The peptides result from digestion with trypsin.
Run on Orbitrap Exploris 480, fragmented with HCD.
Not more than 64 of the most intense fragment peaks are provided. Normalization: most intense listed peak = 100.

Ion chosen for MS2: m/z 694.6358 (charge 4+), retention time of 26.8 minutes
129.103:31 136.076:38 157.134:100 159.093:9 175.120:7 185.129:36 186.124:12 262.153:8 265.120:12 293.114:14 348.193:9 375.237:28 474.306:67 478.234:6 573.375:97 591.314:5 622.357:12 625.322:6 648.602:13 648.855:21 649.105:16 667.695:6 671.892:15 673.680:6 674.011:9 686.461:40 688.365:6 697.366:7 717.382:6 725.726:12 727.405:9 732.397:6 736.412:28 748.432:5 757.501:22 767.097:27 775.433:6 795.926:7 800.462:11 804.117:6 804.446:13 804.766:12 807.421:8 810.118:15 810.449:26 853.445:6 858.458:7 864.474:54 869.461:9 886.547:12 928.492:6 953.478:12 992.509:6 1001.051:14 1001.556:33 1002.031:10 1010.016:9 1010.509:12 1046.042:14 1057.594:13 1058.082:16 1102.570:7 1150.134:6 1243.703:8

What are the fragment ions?
immonium Y 136.076, a_2+ 157.134, immonium W 159.093, y_1+ 175.120, b_2+ 185.129, GK internal 186.124, y_2+ 262.153, YE-CO internal 265.120, YE internal 293.114, b_3+ 348.193, y_3+ 375.237, y_4+ 474.306, YEGK internal 478.234, y_5+ 573.375, y_12++ 622.357, y_23++++ 648.602, y_23++++ iso1 648.855, y_23++++ iso2 649.105, y_18+++ 667.695, y_13++ 671.892, b_18+++ 673.680, b_18+++ iso1 674.011, y_6+ 686.461, b_19+++ 697.366, b_12++ 717.382, y_14-H2O++ 727.405, y_14++ 736.412, y_7+ 757.501, y_21+++ 767.097, b_7+ 775.433, y_15++ 800.462, y_22+++ 810.118, y_22+++ iso1 810.449, y_23+++ 864.474, y_8+ 886.547, y_18++ 1001.051, y_9+ 1001.556, b_18++ 1010.016, y_19++ 1057.594, y_21++ 1150.134, y_12+ 1243.703

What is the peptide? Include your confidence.
AIYEGKITNWKEVGGKDEAIVVISR, almost certain, 99%